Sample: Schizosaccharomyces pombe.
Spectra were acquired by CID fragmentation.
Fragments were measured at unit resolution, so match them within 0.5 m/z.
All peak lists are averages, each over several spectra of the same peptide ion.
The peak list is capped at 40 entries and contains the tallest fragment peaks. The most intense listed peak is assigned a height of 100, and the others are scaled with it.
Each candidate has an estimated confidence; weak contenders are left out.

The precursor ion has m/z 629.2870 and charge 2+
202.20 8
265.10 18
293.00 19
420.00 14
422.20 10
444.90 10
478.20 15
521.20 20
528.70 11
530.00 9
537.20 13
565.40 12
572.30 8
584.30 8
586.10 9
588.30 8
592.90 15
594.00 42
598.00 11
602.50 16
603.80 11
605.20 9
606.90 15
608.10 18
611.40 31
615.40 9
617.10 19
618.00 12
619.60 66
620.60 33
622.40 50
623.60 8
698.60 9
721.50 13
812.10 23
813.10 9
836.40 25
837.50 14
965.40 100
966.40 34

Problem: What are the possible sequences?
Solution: YEEDVTTC[Carbamidomethyl]LK
Match confidence: 99%
Close rivals: none found

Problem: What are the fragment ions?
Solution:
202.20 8 unknown
265.10 18 a2
293.00 19 b2
420.00 14 y3
422.20 10 b3
444.90 10 unknown
478.20 15 unknown
521.20 20 y4
528.70 11 unknown
530.00 9 unknown
537.20 13 b4
565.40 12 unknown
572.30 8 unknown
584.30 8 unknown
586.10 9 unknown
588.30 8 unknown
592.90 15 unknown
594.00 42 unknown
598.00 11 unknown
602.50 16 unknown
603.80 11 unknown
605.20 9 y5-NH3
606.90 15 unknown
608.10 18 unknown
611.40 31 unknown
615.40 9 unknown
617.10 19 unknown
618.00 12 unknown
619.60 66 unknown
620.60 33 unknown
622.40 50 y5
623.60 8 y5 M+1
698.60 9 unknown
721.50 13 y6
812.10 23 unknown
813.10 9 unknown
836.40 25 y7
837.50 14 y7 M+1
965.40 100 y8
966.40 34 y8 M+1

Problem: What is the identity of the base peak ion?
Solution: The annotation at m/z 965.40 is y8, which stands for the last 8 residues (EDVTTCLK), charge 1+.

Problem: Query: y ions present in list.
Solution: y3, y4, y5, y6, y7 and y8.